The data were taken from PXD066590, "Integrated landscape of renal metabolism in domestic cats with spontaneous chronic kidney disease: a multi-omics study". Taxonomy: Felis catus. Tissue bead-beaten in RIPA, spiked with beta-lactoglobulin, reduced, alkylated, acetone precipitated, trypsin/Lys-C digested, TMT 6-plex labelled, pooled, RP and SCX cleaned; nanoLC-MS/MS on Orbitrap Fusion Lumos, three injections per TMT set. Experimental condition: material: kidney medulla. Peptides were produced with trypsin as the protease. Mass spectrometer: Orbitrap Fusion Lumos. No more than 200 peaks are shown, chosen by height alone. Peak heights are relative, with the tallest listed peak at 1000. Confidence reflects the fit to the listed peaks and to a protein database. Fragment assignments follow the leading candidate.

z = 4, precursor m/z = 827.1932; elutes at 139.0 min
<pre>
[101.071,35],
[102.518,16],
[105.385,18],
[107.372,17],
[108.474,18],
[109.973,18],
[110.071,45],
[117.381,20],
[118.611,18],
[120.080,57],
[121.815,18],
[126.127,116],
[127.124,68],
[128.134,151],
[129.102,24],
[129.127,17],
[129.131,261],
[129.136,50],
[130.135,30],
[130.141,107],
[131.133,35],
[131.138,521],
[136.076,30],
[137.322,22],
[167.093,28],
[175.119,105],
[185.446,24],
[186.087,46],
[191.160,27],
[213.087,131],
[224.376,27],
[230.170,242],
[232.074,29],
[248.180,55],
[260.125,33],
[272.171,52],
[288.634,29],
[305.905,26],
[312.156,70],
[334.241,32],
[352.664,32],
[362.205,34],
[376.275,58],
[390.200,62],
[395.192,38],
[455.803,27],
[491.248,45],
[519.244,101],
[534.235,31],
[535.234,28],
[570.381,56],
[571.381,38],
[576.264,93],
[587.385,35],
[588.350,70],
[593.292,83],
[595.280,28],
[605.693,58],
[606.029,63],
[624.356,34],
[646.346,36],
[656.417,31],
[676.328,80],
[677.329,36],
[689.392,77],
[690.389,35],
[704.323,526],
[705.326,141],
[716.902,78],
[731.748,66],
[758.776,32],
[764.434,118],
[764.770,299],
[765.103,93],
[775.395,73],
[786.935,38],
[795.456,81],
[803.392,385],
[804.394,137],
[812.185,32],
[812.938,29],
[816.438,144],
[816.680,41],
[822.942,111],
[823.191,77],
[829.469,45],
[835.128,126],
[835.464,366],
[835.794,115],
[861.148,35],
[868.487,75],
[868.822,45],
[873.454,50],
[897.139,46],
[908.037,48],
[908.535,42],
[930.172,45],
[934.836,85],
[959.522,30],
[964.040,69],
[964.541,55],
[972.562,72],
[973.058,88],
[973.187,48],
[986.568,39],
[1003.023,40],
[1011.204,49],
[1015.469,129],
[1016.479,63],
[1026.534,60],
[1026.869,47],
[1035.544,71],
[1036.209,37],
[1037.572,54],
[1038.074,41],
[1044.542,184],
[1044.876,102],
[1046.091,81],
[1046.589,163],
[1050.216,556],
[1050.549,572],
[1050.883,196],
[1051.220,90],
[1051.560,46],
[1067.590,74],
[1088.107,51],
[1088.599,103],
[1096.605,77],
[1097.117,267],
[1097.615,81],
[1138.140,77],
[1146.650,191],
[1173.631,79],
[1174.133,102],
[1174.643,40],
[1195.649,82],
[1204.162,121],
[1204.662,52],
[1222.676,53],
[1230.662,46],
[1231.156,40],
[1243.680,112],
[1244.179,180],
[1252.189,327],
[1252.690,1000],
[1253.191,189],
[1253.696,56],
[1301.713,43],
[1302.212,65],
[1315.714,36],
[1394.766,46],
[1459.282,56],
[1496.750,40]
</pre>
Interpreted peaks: 101.071 (Q immonium), 120.080 (F immonium), 126.127 (reporter), 127.124 (reporter), 128.134 (reporter), 129.127 (reporter), 129.131 (reporter), 129.136 (reporter), 130.135 (reporter), 130.141 (reporter), 131.133 (reporter), 131.138 (reporter), 175.119 (y1), 230.170 (cleaved tag), 312.156 (VPD internal), 362.205 (a1), 390.200 (b1), 491.248 (a2), 519.244 (b2), 576.264 (b3), 588.350 (y8^2), 605.693 (y14^3), 606.029 (y14^3 13C), 676.328 (a4), 677.329 (a4 13C), 689.392 (y6), 690.389 (y6 13C), 704.323 (b4), 705.326 (b4 13C), 716.902 (y11^2), 764.434 (y18^3), 764.770 (y18^3 13C), 765.103 (y18^3 13C2), 775.395 (a5), 803.392 (b5), 804.394 (b5 13C), 822.942 (precursor-17^4), 823.191 (precursor-17^4 13C), 835.128 (y20^3), 835.464 (y20^3 13C), 835.794 (y20^3 13C2), 908.037 (y14^2), 908.535 (y14^2 13C), 964.040 (y15-17^2), 964.541 (y15-17^2 13C), 972.562 (y15^2), 973.058 (y15^2 13C), 1015.469 (b7), 1016.479 (b7 13C), 1037.572 (y16-17^2), 1038.074 (y16-17^2 13C), 1046.091 (y16^2), 1046.589 (y16^2 13C), 1088.107 (y17-17^2), 1088.599 (y17-17^2 13C), 1096.605 (y17^2), 1243.680 (y20-17^2), 1244.179 (y20-17^2 13C), 1252.189 (y20^2), 1301.713 (y21^2), 1302.212 (y21^2 13C)
Sequence: (+229.16)-C(+57.02)EGQVPDVTFELLRAGEK(+229.16)EALTQTR (prob. 0.99)
PTMs: a TMT 6/10/11-plex tag on the N-terminus, carbamidomethylation on C1 and a TMT 6/10/11-plex tag on K18
Monoisotopic mass: 3304.7491 Da
Precursor mass error: -1.6 ppm
Matched intensity: 50%
Cleavages seen: 14 of 24
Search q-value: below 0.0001
Protein's organism: Felis catus
Precursor neutral mass: 3304.744 Da
Residues the ladder does not order: P6-D7, L12-R14, A15-E17, K18-E19, A20-T24